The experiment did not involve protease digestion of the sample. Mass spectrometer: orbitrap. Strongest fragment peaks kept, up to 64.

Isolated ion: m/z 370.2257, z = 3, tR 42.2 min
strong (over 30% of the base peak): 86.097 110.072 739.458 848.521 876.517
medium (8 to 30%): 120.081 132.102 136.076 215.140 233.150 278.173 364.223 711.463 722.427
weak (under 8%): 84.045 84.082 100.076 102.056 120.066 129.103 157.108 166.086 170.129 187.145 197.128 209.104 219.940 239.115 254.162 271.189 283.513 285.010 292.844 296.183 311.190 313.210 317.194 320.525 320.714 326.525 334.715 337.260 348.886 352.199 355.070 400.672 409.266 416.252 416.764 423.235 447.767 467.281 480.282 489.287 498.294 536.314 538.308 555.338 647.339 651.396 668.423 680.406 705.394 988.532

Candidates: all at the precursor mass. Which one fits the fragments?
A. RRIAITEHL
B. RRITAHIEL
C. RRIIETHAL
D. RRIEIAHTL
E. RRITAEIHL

RRIEIAHTL, labeled D.

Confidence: 99%
Assignments: E-H2O immonium at 84.045, L/I immonium at 86.097, E immonium at 102.056, H immonium at 110.072, y1 at 132.102, b2 2+ at 157.108, int(AH) at 209.104, y2-H2O at 215.140, y2 at 233.150, int(HT) at 239.115, b4 2+ at 278.173, b2-NH3 at 296.183, b2 at 313.210, b5 2+ at 334.715, y3-H2O at 352.199, p-H2O 3+ at 364.223, b3-NH3 at 409.266, y4-H2O at 423.235, b8-H2O 2+ at 480.282, b8 2+ at 489.287, y5-H2O at 536.314, b4-NH3 at 538.308, b4 at 555.338, b5-NH3 at 651.396, b5 at 668.423, a6 at 711.463, b6-NH3 at 722.427, b6 at 739.458, a7 at 848.521, b7 at 876.517